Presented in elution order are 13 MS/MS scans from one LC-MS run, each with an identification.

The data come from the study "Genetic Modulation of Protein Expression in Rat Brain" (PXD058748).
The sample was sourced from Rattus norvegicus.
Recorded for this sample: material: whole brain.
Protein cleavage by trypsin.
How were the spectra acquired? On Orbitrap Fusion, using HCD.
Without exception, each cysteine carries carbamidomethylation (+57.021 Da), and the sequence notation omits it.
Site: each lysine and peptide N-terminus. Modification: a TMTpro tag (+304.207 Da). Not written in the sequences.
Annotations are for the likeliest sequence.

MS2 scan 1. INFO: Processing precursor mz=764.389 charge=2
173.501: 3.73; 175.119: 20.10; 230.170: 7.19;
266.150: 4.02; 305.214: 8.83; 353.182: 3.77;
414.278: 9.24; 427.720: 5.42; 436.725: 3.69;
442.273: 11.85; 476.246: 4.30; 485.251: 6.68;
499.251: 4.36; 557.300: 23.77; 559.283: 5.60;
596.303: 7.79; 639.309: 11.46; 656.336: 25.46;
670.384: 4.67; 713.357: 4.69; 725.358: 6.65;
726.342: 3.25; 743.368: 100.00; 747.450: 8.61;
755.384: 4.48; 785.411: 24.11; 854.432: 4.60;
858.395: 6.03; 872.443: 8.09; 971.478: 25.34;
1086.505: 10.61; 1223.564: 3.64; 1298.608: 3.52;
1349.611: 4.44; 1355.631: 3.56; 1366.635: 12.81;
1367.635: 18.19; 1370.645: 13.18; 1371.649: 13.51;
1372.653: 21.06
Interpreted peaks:
175.119 y1
559.283 y5
656.336 y6
743.368 y7
858.395 y8
971.478 y9
1086.505 y10
442.273 b1
557.300 b2
670.384 b3
785.411 b4
872.443 b5
436.725 b5++
485.251 b6++
639.309 y6-NH3
725.358 y7-H2O
726.342 y7-NH3
854.432 b5-H2O
427.720 b5-H2O++
476.246 b6-H2O++
414.278 a1
755.384 precursor-H2O++
266.150 internal PPA
353.182 internal SPPA
305.214 cleaved tag
Top hit: HDIDSPPASER
Match confidence: 99%
Molecular formula: C58[13C]7H103N17[15N]2O23

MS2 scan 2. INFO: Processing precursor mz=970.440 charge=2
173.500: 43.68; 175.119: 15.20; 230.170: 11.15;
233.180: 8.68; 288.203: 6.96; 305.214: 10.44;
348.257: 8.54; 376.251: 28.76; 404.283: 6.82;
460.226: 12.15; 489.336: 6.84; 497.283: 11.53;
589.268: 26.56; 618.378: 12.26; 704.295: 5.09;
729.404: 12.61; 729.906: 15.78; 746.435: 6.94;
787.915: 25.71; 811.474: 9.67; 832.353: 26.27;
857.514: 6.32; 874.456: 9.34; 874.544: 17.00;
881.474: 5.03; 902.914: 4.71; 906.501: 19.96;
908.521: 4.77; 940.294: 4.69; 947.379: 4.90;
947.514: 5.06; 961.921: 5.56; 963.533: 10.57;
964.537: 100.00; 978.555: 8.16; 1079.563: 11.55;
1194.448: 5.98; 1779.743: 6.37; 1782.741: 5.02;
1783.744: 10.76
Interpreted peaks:
175.119 y1
460.226 y4
589.268 y5
704.295 y6
832.353 y7
947.379 y8
1194.448 y10
376.251 b1
489.336 b2
618.378 b3
746.435 b4
729.404 b4-NH3
348.257 a1
961.921 precursor-NH3++
305.214 cleaved tag
Top hit: AIEQSCDQDENGNR
Match confidence: 99%
Molecular formula: C69[13C]7H123N23[15N]2O32S

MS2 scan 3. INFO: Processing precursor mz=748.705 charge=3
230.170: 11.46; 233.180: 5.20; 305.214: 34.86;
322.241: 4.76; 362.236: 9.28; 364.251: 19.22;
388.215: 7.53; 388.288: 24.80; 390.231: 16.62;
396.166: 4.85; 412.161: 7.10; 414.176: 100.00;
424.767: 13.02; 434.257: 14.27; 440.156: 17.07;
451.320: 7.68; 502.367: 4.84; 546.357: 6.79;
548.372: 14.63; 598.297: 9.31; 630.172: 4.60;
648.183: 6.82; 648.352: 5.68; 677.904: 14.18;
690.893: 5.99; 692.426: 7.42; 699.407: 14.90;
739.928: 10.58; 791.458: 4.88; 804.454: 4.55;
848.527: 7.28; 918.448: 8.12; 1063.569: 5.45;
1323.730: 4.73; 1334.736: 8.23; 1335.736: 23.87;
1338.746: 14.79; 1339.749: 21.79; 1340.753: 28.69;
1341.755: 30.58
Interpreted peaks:
451.320 y1
791.458 y4
434.257 b1
918.448 b6
305.214 cleaved tag
Top hit: EPSGQDPHGDEPQDK
Match confidence: 90%
Molecular formula: C82[13C]14H148N22[15N]4O35
Likely also present: EVDRPGSK (2+, m/z 748.44): b3 648.352, y4 692.426, b4 804.454, y5 848.527

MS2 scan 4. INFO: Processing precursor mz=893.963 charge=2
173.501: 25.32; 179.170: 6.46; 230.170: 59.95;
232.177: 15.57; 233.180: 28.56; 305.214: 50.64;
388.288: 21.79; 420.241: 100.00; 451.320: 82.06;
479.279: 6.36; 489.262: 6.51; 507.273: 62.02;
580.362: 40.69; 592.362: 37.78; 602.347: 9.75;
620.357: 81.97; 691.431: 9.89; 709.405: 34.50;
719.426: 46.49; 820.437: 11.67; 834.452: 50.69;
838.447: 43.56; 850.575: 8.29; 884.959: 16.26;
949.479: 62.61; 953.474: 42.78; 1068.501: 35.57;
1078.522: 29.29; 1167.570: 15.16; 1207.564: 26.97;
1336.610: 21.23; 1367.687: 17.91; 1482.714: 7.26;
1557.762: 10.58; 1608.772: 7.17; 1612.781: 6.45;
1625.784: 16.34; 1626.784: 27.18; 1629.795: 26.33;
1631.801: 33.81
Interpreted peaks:
451.320 y1
580.362 y2
709.405 y3
838.447 y4
953.474 y5
1068.501 y6
1167.570 y7
1367.687 y9
420.241 b1
507.273 b2
620.357 b3
719.426 b4
834.452 b5
949.479 b6
1078.522 b7
1207.564 b8
1336.610 b9
820.437 y4-H2O
489.262 b2-H2O
602.347 b3-H2O
479.279 a2
592.362 a3
691.431 a4
884.959 precursor-H2O++
305.214 cleaved tag
Top hit: DSLVDDEEEK
Match confidence: 99%
Molecular formula: C63[13C]14H125N13[15N]4O30

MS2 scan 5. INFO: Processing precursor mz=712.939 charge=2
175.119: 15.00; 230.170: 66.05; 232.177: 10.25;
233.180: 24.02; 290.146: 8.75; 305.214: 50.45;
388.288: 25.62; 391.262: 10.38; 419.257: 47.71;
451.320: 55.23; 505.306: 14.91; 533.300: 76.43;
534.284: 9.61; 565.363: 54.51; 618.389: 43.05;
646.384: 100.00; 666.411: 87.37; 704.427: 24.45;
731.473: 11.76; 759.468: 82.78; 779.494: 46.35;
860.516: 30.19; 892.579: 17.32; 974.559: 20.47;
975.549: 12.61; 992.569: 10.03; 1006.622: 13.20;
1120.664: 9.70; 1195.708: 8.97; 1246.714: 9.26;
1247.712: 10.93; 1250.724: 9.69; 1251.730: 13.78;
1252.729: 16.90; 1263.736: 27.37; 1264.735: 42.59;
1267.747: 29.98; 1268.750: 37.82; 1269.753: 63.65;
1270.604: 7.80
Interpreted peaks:
451.320 y1
565.363 y2
666.411 y3
779.494 y4
892.579 y5
1006.622 y6
419.257 b1
533.300 b2
646.384 b3
759.468 b4
860.516 b5
974.559 b6
391.262 a1
505.306 a2
618.389 a3
731.473 a4
704.427 precursor-NH3++
305.214 cleaved tag
Top hit: NNLLTNK
Match confidence: 99%
Molecular formula: C50[13C]14H111N13[15N]4O18

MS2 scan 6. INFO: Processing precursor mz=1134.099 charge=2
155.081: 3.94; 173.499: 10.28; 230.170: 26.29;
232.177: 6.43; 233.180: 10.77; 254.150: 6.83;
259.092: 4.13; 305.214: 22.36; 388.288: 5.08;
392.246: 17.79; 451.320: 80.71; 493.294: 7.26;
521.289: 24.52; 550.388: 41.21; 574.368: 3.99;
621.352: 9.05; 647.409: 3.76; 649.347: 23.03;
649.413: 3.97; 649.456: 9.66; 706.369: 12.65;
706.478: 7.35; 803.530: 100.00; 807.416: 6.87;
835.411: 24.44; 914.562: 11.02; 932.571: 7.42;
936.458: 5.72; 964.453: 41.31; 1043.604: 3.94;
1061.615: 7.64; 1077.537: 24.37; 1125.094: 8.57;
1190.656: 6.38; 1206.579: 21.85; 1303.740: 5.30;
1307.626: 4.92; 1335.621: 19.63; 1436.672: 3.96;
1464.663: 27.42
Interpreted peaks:
451.320 y1
550.388 y2
649.456 y3
706.478 y4
803.530 y5
932.571 y6
1061.615 y7
1190.656 y8
1303.740 y9
392.246 b1
521.289 b2
649.347 b3
706.369 b4
835.411 b5
964.453 b6
1077.537 b7
1206.579 b8
1335.621 b9
1464.663 b10
914.562 y6-H2O
1043.604 y7-H2O
493.294 a2
621.352 a3
807.416 a5
936.458 a6
1307.626 a9
1436.672 a10
1125.094 precursor-H2O++
155.081 internal PG
254.150 internal PGV
259.092 internal EE
305.214 cleaved tag
Top hit: SEQGEELEEEPGVVK
Match confidence: 99%
Molecular formula: C85[13C]14H161N19[15N]4O36

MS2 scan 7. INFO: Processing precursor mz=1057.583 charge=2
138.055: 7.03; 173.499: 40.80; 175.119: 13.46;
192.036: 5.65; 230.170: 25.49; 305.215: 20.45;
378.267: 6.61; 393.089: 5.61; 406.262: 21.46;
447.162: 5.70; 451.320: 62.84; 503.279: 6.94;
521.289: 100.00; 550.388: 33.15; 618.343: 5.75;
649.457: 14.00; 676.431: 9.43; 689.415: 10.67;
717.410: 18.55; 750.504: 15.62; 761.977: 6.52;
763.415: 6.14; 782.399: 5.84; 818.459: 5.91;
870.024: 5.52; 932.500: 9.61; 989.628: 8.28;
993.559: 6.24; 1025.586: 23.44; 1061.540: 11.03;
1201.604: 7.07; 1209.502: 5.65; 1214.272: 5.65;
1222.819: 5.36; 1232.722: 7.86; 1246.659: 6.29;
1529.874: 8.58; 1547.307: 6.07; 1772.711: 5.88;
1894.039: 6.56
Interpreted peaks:
451.320 y1
550.388 y2
649.457 y3
750.504 y4
406.262 b1
521.289 b2
618.343 b3
717.410 b4
818.459 b5
932.500 b6
1061.540 b7
989.628 y7-CH4SO
1232.722 y9-CH4SO
503.279 b2-H2O
1201.604 b9-CH4SO
378.267 a1
689.415 a4
1025.586 precursor-CH4SO++
305.215 cleaved tag
Top hit: TDPVTNEGM(+15.99)VTVVK
Match confidence: 99%
Molecular formula: C79[13C]14H158N18[15N]4O30S

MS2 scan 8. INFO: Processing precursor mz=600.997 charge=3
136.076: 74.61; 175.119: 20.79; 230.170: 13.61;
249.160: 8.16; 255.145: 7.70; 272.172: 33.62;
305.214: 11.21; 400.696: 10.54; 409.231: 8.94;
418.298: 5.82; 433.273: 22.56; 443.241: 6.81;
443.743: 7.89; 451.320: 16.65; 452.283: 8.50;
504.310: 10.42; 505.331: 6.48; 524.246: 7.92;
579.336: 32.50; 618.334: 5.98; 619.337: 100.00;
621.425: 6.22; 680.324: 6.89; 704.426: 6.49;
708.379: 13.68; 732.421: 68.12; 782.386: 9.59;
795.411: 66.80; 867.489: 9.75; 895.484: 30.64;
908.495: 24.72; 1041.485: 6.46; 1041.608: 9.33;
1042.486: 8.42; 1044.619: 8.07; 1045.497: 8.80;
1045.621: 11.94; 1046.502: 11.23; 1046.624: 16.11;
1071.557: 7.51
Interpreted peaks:
175.119 y1
418.298 b1
505.331 b2
443.241 b5++
305.214 cleaved tag
Top hit: ISHQDLEELGVTR
Match confidence: 90%
Molecular formula: C71[13C]7H130N20[15N]2O26
Likely also present: QADLYISEGLHPR (3+, m/z 601.66): y2 272.172, y3 409.231, b2 504.310, y5 579.336, b3 619.337, y6 708.379, b4 732.421, y7 795.411, b5 895.484, y8 908.495, y9 1071.557

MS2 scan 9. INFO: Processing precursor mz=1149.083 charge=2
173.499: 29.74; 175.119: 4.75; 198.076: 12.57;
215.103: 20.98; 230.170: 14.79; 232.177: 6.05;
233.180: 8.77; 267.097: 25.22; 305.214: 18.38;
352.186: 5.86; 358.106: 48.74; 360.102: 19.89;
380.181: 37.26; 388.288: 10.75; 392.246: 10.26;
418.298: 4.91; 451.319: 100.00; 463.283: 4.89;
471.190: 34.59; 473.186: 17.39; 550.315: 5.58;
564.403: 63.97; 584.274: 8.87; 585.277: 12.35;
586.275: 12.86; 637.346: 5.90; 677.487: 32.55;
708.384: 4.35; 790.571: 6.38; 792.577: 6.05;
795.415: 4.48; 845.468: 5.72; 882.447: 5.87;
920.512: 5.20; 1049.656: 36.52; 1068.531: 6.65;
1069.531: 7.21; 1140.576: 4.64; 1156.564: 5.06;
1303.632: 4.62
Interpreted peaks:
175.119 y1
1068.531 y10
392.246 b1
463.283 b2
550.315 b3
637.346 b4
708.384 b5
795.415 b6
882.447 b7
1140.576 precursor-NH3++
305.214 cleaved tag
1069.531 y10 isotope
Top hit: SASSASSLFSPSSTLFSSSR
Match confidence: 90%
Molecular formula: C92[13C]7H158N24[15N]2O36

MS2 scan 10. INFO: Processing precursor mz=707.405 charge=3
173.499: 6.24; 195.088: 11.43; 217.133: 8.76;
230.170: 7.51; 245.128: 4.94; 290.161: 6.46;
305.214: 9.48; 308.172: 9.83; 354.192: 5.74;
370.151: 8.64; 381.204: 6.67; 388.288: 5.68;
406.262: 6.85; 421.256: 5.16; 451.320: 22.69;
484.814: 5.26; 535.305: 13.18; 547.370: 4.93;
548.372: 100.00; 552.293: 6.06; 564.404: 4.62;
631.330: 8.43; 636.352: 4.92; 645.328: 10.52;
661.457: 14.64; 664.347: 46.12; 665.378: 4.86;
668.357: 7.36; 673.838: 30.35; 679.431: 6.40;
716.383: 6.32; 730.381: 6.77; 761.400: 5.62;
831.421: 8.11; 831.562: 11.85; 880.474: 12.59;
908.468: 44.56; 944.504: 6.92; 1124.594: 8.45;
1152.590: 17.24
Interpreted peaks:
451.320 y1
564.404 y2
661.457 y3
831.562 y5
547.370 y2-NH3
406.262 a1
305.214 cleaved tag
Top hit: EGDEILDVNGIPIK
Match confidence: 90%
Molecular formula: C82[13C]14H160N18[15N]4O30
Likely also present: DTFYIFNHVDIK (3+, m/z 707.39): b3 668.357, y3 679.431, b4 831.421, b5 944.504

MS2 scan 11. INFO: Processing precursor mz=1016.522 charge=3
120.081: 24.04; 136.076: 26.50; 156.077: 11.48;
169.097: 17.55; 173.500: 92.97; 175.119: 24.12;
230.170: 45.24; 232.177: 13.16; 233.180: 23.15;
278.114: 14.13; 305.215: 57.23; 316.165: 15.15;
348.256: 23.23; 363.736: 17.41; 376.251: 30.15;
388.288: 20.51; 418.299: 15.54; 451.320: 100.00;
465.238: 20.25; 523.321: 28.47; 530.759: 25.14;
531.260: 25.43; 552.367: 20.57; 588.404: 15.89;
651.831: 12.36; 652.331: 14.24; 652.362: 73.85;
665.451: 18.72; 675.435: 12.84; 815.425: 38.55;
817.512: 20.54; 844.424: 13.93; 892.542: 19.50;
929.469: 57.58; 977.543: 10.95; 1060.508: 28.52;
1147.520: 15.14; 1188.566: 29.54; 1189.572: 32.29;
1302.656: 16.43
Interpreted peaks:
451.320 y1
552.367 y2
665.451 y3
376.251 b1
523.321 b2
652.362 b3
815.425 b4
929.469 b5
1060.508 b6
1188.566 b7
892.542 y6-CH4SO
348.256 a1
278.114 internal YN
120.081 imm. F
136.076 imm. Y
305.215 cleaved tag
1189.572 b7 isotope
Top hit: AFEYNMQIFSELDQAGSM(+15.99)LTK
Match confidence: 90%
Molecular formula: C123[13C]14H213N27[15N]4O42S2

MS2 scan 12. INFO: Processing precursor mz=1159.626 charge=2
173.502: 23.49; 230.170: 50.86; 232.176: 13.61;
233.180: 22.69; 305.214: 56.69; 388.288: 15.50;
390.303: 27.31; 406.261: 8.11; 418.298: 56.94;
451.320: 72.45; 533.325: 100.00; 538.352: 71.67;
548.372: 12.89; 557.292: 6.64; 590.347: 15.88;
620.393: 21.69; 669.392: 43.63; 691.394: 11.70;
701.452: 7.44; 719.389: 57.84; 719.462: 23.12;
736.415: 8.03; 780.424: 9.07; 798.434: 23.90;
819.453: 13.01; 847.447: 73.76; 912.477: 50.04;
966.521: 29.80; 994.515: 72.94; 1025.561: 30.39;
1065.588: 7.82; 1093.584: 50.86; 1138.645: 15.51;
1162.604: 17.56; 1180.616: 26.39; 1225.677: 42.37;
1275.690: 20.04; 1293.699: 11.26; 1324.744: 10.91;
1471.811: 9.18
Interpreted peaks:
451.320 y1
538.352 y2
669.392 y3
798.434 y4
912.477 y5
1025.561 y6
1138.645 y7
1225.677 y8
1324.744 y9
1471.811 y10
736.415 y10++
418.298 b1
533.325 b2
590.347 b3
719.389 b4
847.447 b5
994.515 b6
1093.584 b7
1180.616 b8
1293.699 b9
780.424 y4-H2O
1162.604 b8-H2O
1275.690 b9-H2O
390.303 a1
691.394 a4
819.453 a5
966.521 a6
1065.588 a7
305.214 cleaved tag
Top hit: LDGEQFVSLLNEMSK
Match confidence: 99%
Molecular formula: C90[13C]14H170N20[15N]4O32S

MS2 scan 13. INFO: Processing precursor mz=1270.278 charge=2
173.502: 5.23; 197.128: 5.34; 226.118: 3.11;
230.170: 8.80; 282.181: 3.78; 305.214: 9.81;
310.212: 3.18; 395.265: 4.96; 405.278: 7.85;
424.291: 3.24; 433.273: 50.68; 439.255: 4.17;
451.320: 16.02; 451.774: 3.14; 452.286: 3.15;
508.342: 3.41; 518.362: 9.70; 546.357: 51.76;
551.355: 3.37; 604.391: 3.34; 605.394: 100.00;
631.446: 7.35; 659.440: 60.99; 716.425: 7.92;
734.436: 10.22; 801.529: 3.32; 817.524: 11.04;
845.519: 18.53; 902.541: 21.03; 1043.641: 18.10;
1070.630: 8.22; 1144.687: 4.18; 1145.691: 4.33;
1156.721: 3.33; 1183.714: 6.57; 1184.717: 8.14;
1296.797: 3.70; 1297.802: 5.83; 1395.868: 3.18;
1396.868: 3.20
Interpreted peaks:
451.320 y1
508.342 y2
605.394 y3
734.436 y4
1043.641 y7
1144.687 y8
433.273 b1
546.357 b2
659.440 b3
845.519 b4
902.541 b5
1070.630 b7
1183.714 b8
1296.797 b9
1395.868 b10
716.425 y4-H2O
405.278 a1
518.362 a2
631.446 a3
817.524 a4
197.128 internal PV
226.118 internal GPA
282.181 internal PAL
310.212 internal PVL
395.265 internal PALL
439.255 internal PVLE
305.214 cleaved tag
1145.691 y8 isotope
1184.717 b8 isotope
1297.802 b9 isotope
1396.868 b10 isotope
Top hit: QLLWGPALLVTPVLEPGK
Match confidence: 99%
Molecular formula: C109[13C]14H201N23[15N]4O29